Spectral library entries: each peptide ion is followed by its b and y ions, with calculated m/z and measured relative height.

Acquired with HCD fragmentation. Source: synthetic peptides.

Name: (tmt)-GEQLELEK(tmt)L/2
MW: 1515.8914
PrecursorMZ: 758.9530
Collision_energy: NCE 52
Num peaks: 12
287.1917 45 b1+
416.2343 100 b2+
487.3102 3 y6++
489.3598 12 y2+
544.2928 88 b3+
618.4024 6 y3+
657.3769 24 b4+
731.4865 2 y4+
786.4195 28 b5+
860.5291 1 y5+
899.5035 3 b6+
1028.5461 1 b7+

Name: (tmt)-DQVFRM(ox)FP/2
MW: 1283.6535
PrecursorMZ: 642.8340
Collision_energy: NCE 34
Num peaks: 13
116.0706 56 y1+
263.1390 28 y2+
345.1971 74 b1+
438.2505 100 b5++
473.2557 30 b2+
511.7682 19 b6++
572.3242 75 b3+
585.3024 20 b7++
713.3439 3 y5+
719.3926 31 b4+
812.4124 3 y6+
875.4937 4 b5+
940.4709 10 y7+

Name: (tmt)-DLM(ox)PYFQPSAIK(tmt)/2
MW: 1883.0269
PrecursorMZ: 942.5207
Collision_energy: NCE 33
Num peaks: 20
345.1971 50 b1+
376.2757 66 y1+
458.2812 54 b2+
489.3598 22 y2+
560.3969 12 y3+
605.3166 54 b3+
640.3660 5 y9++
647.4290 6 y4+
702.3694 2 b4+
744.4817 100 y5+
865.4327 8 b5+
872.5403 14 y6+
1012.5011 8 b6+
1019.6087 13 y7+
1140.5597 11 b7+
1182.6720 3 y8+
1279.7247 35 y9+
1395.6816 1 b10+
1426.7601 2 y10+
1508.7656 2 b11+

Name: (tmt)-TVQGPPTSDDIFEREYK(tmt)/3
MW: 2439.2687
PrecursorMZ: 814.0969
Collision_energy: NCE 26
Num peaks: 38
331.2179 42 b1+
376.2757 27 y1+
412.7450 21 y4++
430.2863 36 b2+
477.2663 2 y5++
539.3391 20 y2+
550.8005 5 y6++
558.3448 47 b3+
607.3425 100 y7++
615.3663 48 b4+
664.8560 60 y8++
668.3817 19 y3+
722.3695 3 y9++
816.4094 2 y11++
824.4828 4 y4+
864.9357 13 y12++
886.9545 3 b14++
910.5195 7 b7+
913.4621 38 y13++
941.9728 42 y14++
951.4758 5 b15++
953.5254 3 y5+
1006.0021 13 y15++
1033.0074 3 b16++
1055.5364 23 y16++
1100.5938 4 y6+
1112.5785 20 b9+
1213.6779 7 y7+
1227.6055 34 b10+
1328.7048 5 y8+
1340.6896 4 b11+
1443.7317 2 y9+
1530.7638 3 y10+
1616.8005 2 b13+
1631.8114 1 y11+
1728.8641 6 y12+
1825.9170 3 y13+
1882.9385 4 y14+

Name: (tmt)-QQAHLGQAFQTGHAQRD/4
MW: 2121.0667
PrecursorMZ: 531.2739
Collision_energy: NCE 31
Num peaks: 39
120.0811 23 F immonium
290.1459 4 y2+
313.6539 26 y5++
342.1646 9 y6++
347.6953 100 b4++
358.2288 4 b1+
392.6884 12 y7++
404.2374 23 b5++
418.2045 13 y3+
432.7481 14 b6++
456.7177 3 y8++
476.9041 2 y13+++
486.2874 18 b2+
489.2416 47 y4+
496.7774 40 b7++
522.5905 10 y14+++
530.2520 11 y9++
532.2960 98 b8++
545.2847 9 b13+++
557.3245 58 b3+
565.7705 16 y10++
568.9637 3 b14+++
605.8301 36 b9++
626.3005 23 y5+
629.7998 6 y11++
658.3105 66 y12++
669.8594 20 b10++
683.3220 38 y6+
694.3834 24 b4+
714.8525 29 y13++
720.3833 3 b11++
748.8940 8 b12++
783.3820 6 y14++
784.3696 40 y7+
807.4675 3 b5+
864.4889 2 b6+
912.4282 15 y8+
1059.4966 11 y9+
1130.5337 7 y10+

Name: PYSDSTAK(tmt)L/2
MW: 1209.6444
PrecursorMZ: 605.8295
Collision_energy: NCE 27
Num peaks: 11
261.1234 47 b2+
348.1554 19 b3+
463.1823 23 b4+
489.3598 24 y2+
540.2822 58 b8++
560.3969 40 y3+
661.4446 26 y4+
748.4766 34 y5+
863.5035 22 y6+
950.5356 100 y7+
1113.5989 15 y8+

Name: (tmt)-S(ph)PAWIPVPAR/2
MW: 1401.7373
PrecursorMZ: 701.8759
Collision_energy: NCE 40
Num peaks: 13
175.1190 100 y1+
246.1561 4 y2+
343.2088 42 y3+
397.1686 60 b1+
442.2773 4 y4+
539.3300 94 y5+
565.2584 11 b3+
652.4141 68 y6+
751.3378 13 b4+
838.4934 16 y7+
864.4218 12 b5+
909.5305 7 y8+
1006.5833 77 y9+

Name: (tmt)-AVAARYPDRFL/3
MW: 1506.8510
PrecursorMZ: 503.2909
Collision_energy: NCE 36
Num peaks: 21
132.1019 14 y1+
279.1703 12 y2+
301.2073 20 b1+
324.1792 18 y5++
349.7292 82 b5++
400.2757 38 b2+
405.7109 4 y6++
431.2608 21 b6++
435.2714 52 y3+
471.3128 71 b3+
479.7872 2 b7++
483.7614 2 y7++
519.2800 2 y8++
537.3007 100 b8++
542.3500 24 b4+
550.2984 11 y4+
554.7985 4 y9++
604.3328 9 y10++
615.3513 2 b9++
647.3511 68 y5+
810.4145 23 y6+

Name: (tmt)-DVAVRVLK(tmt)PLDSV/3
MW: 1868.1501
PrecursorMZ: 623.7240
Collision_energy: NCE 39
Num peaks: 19
118.0863 11 y1+
205.1183 21 y2+
320.1452 5 y3+
345.1971 100 b1+
385.7397 74 b5++
435.2740 11 b6++
444.2656 42 b2+
491.8160 16 b7++
515.3027 100 b3+
530.2820 58 y5+
614.3711 37 b4+
670.4449 11 b8++
713.4532 21 y11++
762.9874 47 y12++
770.4722 5 b5+
833.0268 11 b11++
887.5400 16 y6+
982.6247 11 b7+
1000.6240 11 y7+

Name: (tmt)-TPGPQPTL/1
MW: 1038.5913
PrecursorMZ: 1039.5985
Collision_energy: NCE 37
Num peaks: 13
233.1496 19 y2+
330.2024 83 y3+
331.2179 100 b1+
428.2707 3 b2+
458.2609 3 y4+
485.2921 35 b3+
555.3137 12 y5+
582.3448 3 b4+
612.3351 5 y6+
709.3879 51 y7+
710.4034 25 b5+
807.4562 1 b6+
908.5039 2 b7+

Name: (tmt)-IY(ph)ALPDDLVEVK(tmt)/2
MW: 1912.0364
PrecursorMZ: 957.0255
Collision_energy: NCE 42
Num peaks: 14
343.2543 69 b1+
376.2757 100 y1+
475.3441 53 y2+
586.2839 63 b2+
604.3867 38 y3+
657.3210 75 b3+
703.4551 10 y4+
770.4051 57 b4+
816.5392 15 y5+
931.5662 7 y6+
982.4848 15 b6+
1097.5117 25 b7+
1143.6459 26 y8+
1210.5958 6 b8+